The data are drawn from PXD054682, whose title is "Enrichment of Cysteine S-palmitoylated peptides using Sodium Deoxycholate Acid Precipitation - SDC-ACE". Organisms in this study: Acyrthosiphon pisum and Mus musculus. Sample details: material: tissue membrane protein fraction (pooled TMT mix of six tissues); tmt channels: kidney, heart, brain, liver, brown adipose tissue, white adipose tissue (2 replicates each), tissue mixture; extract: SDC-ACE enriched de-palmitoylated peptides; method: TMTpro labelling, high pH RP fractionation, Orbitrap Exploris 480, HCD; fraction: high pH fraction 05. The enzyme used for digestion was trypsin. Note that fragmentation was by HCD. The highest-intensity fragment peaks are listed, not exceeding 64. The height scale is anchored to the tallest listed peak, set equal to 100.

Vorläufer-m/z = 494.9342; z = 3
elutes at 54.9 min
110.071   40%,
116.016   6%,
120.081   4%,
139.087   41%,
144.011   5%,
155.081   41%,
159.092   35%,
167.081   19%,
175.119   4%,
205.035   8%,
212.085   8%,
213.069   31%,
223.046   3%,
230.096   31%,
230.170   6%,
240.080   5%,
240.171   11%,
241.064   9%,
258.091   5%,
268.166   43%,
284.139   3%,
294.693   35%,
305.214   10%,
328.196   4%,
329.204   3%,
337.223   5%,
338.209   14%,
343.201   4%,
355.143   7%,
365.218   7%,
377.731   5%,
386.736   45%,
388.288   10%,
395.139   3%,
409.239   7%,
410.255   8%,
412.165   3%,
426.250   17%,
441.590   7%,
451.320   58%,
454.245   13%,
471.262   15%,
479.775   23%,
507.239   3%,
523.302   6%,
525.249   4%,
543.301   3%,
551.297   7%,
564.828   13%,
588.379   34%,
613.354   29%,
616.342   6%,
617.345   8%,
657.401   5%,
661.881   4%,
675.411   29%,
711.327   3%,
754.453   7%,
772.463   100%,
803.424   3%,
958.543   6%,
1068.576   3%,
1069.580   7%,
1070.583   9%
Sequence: C(cam)PPGIWPSHK(tmtpro)
P(correct): 0.99
PTMs: carbamidomethylation on C1 and a TMTpro tag on K10
Theoretical neutral mass: 1481.7774 Da
Matched intensity: 74%
Cleavages seen: 9 of 9
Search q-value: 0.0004
Source protein: Cyclin-G-associated kinase (Gak, Q99KY4)
Location: 542-551
Protein's organism: Mus musculus
Observed mass: 1481.781 Da
Order not fixed by the main ion series: none
Explained peaks: 110.071 = H immonium | 155.081 = int PG | 159.092 = W immonium | 230.096 = a2 | 240.080 = b2-H2O | 258.091 = b2 | 268.166 = int PGI | 284.139 = int WP | 294.693 = y2 2+ | 305.214 = tag ion | 329.204 = y3-H2O 2+ | 338.209 = y3 2+ | 355.143 = b3 | 365.218 = int PPGI | 377.731 = y4-H2O 2+ | 386.736 = y4 2+ | 409.239 = y8 3+ | 412.165 = b4 | 441.590 = y9 3+ | 451.320 = y1 | 454.245 = int PGIW | 471.262 = y5-NH3 2+ | 479.775 = y5 2+ | 507.239 = b5-H2O | 525.249 = b5 | 551.297 = int PPGIW | 564.828 = y7 2+ | 588.379 = y2 | 613.354 = y8 2+ | 657.401 = y3-H2O | 661.881 = y9 2+ | 675.411 = y3 | 711.327 = b6 | 754.453 = y4-H2O | 772.463 = y4 | 958.543 = y5